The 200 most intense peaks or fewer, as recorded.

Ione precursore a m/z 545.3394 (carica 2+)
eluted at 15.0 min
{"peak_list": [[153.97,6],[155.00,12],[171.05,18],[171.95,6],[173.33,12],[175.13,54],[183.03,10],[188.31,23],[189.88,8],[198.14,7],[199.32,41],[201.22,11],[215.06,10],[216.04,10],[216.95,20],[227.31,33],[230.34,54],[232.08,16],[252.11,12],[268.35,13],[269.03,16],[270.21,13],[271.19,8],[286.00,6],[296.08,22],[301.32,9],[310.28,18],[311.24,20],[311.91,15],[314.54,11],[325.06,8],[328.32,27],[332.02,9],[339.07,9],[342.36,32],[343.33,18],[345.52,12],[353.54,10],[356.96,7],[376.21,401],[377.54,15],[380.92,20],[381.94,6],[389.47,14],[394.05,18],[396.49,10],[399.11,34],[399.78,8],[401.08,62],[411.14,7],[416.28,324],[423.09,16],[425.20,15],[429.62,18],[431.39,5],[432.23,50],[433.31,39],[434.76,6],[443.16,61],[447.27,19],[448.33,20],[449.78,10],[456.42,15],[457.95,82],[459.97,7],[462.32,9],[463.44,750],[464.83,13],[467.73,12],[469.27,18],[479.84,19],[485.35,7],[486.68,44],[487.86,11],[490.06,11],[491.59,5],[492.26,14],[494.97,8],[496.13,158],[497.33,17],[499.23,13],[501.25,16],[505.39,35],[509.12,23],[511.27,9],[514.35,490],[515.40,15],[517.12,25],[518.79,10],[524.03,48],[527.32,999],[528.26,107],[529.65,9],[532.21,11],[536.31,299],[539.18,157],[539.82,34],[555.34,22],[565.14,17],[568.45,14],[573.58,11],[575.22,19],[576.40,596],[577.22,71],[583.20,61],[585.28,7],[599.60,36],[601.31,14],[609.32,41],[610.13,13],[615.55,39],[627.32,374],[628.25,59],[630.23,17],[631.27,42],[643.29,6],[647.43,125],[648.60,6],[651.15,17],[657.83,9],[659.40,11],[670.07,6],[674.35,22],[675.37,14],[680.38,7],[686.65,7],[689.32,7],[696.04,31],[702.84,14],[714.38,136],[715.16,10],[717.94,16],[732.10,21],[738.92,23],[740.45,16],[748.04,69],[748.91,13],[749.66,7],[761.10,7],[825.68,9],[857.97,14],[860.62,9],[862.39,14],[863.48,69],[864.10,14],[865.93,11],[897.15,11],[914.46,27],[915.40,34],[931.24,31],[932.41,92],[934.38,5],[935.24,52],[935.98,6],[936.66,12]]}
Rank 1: ILDTALSK[TMT6plex]
Assignment confidence: confident, 99%
Precursor error: -0.2 ppm
Share of listed intensity explained: 48%
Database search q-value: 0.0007
Observed mass: 1088.664 Da
Order not shown by the fragments: D3-T4
Peak labels: 376.21 -> y1; 432.23 -> y6++; 443.16 -> b4; 463.44 -> y2; 496.13 -> b5-H2O; 514.35 -> b5; 515.40 -> b5 isotope; 536.31 -> prec-H2O++; 576.40 -> y3; 577.22 -> y3 isotope; 609.32 -> b6-H2O; 610.13 -> b6-H2O isotope; 627.32 -> b6; 628.25 -> b6 isotope; 647.43 -> y4; 648.60 -> y4 isotope; 714.38 -> b7; 863.48 -> y6

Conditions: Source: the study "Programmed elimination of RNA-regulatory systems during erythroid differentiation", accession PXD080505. Species listed for the study: Homo sapiens and Mus musculus. Conditions of this sample: material: sorted blood reticulocytes; method: TMT multiplexed, SPS-MS3 with FAIMS; fraction: BPRP fraction 06. The peptides result from digestion with trypsin. Fragmentation | CID. Expect fragment mass errors of up to 0.5 m/z.